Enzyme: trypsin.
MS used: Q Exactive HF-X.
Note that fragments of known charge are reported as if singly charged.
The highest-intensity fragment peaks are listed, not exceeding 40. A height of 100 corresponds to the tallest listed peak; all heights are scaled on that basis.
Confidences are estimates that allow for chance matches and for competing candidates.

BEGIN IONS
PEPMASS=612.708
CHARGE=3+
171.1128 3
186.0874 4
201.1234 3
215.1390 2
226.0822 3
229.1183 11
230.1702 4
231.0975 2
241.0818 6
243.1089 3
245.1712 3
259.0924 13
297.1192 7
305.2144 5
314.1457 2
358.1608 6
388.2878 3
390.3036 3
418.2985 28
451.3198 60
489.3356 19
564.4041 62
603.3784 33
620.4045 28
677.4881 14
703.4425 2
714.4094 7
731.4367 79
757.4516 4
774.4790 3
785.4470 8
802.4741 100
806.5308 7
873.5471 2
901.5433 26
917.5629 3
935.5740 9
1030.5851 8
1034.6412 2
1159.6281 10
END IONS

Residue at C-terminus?
Residue: lysine (K).

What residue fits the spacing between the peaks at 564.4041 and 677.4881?
With a residue mass of 113.0841, leucine or isoleucine (L/I) matches the gap of 113.0840.

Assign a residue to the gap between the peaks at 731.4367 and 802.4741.
gap=71.0374; residue=alanine (A); residue mass=71.0371

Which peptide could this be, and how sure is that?
1) (+304.21)-IANQAVEEILK(+304.21): 99%

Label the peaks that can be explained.
171.1128,int AV
186.0874,int AN
201.1234,int VE-CO
229.1183,int VE
231.0975,int EE-CO
241.0818,int EE-H2O
243.1089,int NQ
259.0924,int EE
305.2144,intact tag
314.1457,int ANQ
358.1608,int VEE
390.3036,a1
418.2985,b1
451.3198,y1
489.3356,b2
564.4041,y2
603.3784,b3
677.4881,y3
703.4425,a4
714.4094,b4-NH3
731.4367,b4
774.4790,a5
785.4470,b5-NH3
802.4741,b5
806.5308,y4
873.5471,a6
901.5433,b6
917.5629,y5-H2O
935.5740,y5
1030.5851,b7
1034.6412,y6
1159.6281,b8

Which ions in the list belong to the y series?
y1, y2, y3, y4, y5 and y6.

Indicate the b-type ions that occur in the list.
b1, b2, b3, b4, b5, b6, b7 and b8.

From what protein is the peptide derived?
NAD kinase 2, mitochondrial isoform X1 (NADK2, A0A9F5J4N4), residues 179 to 189.

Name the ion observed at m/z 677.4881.
m/z 677.4881 is due to y3, that is, the last 3 residues (ILK), charge 1+.